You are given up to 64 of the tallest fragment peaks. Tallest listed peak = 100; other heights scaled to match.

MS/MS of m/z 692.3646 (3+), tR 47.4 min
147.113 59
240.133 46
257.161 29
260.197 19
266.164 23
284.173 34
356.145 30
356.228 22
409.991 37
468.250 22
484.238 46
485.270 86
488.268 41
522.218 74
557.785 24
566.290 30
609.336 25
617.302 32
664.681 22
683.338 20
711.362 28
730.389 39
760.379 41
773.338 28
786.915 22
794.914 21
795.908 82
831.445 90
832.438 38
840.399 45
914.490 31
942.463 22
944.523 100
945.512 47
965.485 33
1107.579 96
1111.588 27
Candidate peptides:
1. KQEVPEEKYLTLEGFHK (0.99)
Mods: none
Theoretical neutral mass: 2074.0735 Da
Intensity explained: 70%
Backbone bonds with an ion: 12 of 16
Protein's organism: Mus musculus
Residues the ladder does not order: K1-Q2, E3-V4, P5-E6, G14-F15
Annotated peaks: 147.113 y1 | 284.173 y2 | 488.268 y4 | 617.302 y5 | 730.389 y6 | 831.445 y7 | 944.523 y8 | 1107.579 y9 | 795.908 y13²⁺ | 257.161 b2 | 485.270 b4 | 711.362 b6 | 840.399 b7 | 566.290 b9²⁺ | 266.164 y2-H2O | 609.336 y10-H2O²⁺ | 786.915 y13-H2O²⁺ | 965.485 y16-NH3²⁺ | 240.133 b2-NH3 | 468.250 b4-NH3 | 557.785 b9-NH3²⁺ | 356.145 internal PEE | 484.238 internal PEEK

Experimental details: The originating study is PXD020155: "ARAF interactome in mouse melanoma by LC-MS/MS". The sample is from Mus musculus. Recorded for this sample: strain: NRAS-mutated mouse melanoma cells; material: cultured melanoma cells; medium: HAM F-12 with 10% fetal bovine serum; extract: anti-ARAF immunoprecipitation, on-bead tryptic digest. Digestion of the proteins employed trypsin. Instrument: Q Exactive HF-X, HCD.